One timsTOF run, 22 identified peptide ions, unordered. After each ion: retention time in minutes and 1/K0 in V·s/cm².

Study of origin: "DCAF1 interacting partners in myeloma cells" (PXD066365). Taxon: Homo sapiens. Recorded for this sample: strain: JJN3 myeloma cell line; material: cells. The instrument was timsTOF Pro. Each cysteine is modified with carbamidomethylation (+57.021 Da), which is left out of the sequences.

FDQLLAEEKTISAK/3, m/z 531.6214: 66.0 min, 1/K0 0.823
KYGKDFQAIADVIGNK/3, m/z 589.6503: 72.9 min, 1/K0 0.807
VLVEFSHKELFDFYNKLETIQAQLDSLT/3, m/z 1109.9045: 114.5 min, 1/K0 1.128
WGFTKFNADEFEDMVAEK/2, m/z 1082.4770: 98.9 min, 1/K0 1.195
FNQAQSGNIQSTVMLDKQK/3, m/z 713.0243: 57.0 min, 1/K0 0.940
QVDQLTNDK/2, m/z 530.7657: 32.2 min, 1/K0 0.836
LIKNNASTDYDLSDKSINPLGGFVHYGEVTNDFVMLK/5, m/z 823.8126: 102.1 min, 1/K0 1.035
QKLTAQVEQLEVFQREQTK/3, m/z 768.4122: 70.7 min, 1/K0 0.975
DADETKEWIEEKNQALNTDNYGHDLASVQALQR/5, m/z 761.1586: 89.0 min, 1/K0 0.943
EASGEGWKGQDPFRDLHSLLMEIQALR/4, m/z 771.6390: 111.5 min, 1/K0 0.925
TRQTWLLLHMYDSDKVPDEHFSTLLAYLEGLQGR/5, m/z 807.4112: 109.7 min, 1/K0 1.006
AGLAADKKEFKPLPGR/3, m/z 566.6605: 41.7 min, 1/K0 0.844
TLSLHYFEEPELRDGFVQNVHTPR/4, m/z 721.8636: 88.0 min, 1/K0 0.948
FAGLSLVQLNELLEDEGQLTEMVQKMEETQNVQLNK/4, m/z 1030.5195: 118.5 min, 1/K0 1.158
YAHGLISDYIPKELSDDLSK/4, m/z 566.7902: 92.8 min, 1/K0 0.847
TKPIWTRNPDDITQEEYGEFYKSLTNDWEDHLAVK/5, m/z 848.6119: 102.3 min, 1/K0 0.994
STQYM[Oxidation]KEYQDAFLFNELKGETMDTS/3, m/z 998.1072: 94.8 min, 1/K0 1.045
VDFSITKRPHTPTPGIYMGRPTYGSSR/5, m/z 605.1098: 67.9 min, 1/K0 0.893
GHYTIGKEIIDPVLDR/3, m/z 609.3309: 74.2 min, 1/K0 0.878
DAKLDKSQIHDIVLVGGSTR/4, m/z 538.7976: 63.3 min, 1/K0 0.802
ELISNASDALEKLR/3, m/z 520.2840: 80.4 min, 1/K0 0.828
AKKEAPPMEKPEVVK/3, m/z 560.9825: 32.9 min, 1/K0 0.846